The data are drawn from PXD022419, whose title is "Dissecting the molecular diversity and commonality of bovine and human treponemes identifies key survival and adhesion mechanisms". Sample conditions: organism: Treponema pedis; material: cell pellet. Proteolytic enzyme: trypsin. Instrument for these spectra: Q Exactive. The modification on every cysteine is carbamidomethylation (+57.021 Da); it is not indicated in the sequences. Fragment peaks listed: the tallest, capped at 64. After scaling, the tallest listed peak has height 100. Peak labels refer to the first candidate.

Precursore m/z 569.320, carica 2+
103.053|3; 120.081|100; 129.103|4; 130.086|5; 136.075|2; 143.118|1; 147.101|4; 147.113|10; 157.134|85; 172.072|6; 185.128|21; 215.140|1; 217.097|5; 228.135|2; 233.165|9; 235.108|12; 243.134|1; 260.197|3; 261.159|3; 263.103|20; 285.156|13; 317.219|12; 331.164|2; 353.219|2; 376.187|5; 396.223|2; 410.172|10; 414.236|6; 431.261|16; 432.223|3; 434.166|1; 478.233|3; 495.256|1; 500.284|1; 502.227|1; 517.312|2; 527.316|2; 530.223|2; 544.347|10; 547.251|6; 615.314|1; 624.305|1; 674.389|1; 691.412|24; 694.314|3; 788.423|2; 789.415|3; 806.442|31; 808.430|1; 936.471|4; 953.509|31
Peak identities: 147.113 is y1+ +K | 260.197 is y2+ +I | 317.219 is y3+ +G | 431.261 is y4+ +N | 544.347 is y5+ +L | 691.412 is y6+ +F | 806.442 is y7+ +D | 953.509 is y8+ +F | 185.128 is b2+ +AL | 129.103 is y1-H2O+ | 130.086 is y1-NH3+ | 414.236 is y4-NH3+ | 527.316 is y5-NH3+ | 674.389 is y6-NH3+ | 788.423 is y7-H2O+ | 789.415 is y7-NH3+ | 157.134 is a2+ | 172.072 is internal-NG | 228.135 is internal-LN | 233.165 is internal-LF-CO | 235.108 is internal-FD-CO | 261.159 is internal-LF | 263.103 is internal-FD | 285.156 is internal-LNG | 376.187 is internal-LFD | 410.172 is internal-FDF | 432.223 is internal-FLNG | 120.081 is F immonium
Suggested sequence: ALFDFLNGIK (almost certain, 99%)
Modifications: none
Calculated mass: 1136.6230 Da
Explained intensity: 90%
Measured neutral mass: 1136.625 Da